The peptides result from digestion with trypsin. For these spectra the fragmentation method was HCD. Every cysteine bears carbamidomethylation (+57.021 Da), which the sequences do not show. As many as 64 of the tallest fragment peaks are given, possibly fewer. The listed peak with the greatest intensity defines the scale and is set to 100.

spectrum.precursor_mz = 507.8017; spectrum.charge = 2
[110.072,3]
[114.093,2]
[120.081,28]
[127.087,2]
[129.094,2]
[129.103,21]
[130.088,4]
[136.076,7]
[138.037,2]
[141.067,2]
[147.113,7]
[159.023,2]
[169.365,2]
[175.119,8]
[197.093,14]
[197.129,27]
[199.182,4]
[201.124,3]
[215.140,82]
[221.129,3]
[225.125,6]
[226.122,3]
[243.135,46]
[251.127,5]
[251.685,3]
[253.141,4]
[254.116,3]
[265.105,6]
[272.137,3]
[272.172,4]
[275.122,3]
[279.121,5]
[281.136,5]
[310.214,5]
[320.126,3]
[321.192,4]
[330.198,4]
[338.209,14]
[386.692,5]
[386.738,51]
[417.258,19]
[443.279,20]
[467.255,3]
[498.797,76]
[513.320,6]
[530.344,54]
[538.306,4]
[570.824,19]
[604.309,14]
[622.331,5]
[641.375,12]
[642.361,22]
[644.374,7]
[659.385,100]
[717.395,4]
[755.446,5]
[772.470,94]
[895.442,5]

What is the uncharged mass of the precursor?
1013.589 Da. Working: subtract the proton mass 1.00728 from the m/z, then multiply by 2.

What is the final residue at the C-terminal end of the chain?
Lysine, written K.

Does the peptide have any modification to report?
The answer is no.

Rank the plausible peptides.
ELIELRNK [99%]

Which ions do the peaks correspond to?
147.11 y1 +K
417.26 y3 +RN
530.34 y4 +L
659.39 y5 +E
330.20 y5^2+
772.47 y6 +I
386.74 y6^2+
443.28 y7^2+ +L
243.14 b2 +EL
129.10 y1-H2O
130.09 y1-NH3
513.32 y4-NH3
641.38 y5-H2O
642.36 y5-NH3
321.19 y5-H2O^2+
755.45 y6-NH3
225.13 b2-H2O
338.21 b3-H2O
467.26 b4-H2O
215.14 a2
498.80 parent-H2O^2+